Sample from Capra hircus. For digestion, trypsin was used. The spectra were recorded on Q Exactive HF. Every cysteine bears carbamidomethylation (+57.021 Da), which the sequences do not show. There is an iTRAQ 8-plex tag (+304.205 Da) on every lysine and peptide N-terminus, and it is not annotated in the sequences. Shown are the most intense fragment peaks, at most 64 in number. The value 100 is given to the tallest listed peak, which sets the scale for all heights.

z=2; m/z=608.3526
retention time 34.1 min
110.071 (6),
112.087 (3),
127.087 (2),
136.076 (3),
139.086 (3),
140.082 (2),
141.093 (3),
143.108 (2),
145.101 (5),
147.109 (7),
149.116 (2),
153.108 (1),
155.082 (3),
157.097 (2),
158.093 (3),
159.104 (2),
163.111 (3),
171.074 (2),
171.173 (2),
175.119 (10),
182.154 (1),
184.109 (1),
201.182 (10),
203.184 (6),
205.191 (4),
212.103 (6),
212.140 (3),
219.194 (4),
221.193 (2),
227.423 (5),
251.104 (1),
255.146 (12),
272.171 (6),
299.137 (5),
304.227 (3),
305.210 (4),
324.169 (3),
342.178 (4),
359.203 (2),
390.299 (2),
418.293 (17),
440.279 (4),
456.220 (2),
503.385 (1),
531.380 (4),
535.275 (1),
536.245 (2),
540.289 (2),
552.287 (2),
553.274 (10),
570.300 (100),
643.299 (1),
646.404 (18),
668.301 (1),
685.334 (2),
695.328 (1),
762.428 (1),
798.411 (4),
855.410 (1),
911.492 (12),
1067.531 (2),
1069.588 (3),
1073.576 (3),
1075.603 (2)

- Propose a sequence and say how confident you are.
  1. LLDPNSPR | 0.95

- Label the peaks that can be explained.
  {"175.12": "y1", "272.17": "y2", "359.20": "y3", "570.30": "y5", "685.33": "y6", "798.41": "y7", "418.29": "b1", "531.38": "b2", "646.40": "b3", "158.09": "y1-NH3", "255.15": "y2-NH3", "342.18": "y3-NH3", "456.22": "y4-NH3", "552.29": "y5-H2O", "553.27": "y5-NH3", "668.30": "y6-NH3", "390.30": "a1", "503.39": "a2", "184.11": "int(PN-CO)", "212.10": "int(PN)", "299.14": "int(PNS)", "112.09": "R-NH3 immonium", "305.21": "intact tag"}

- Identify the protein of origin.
  Mannosyl-oligosaccharide glucosidase (A0A8C2R7P0), residues 747 to 754 (shared; other genes: 1).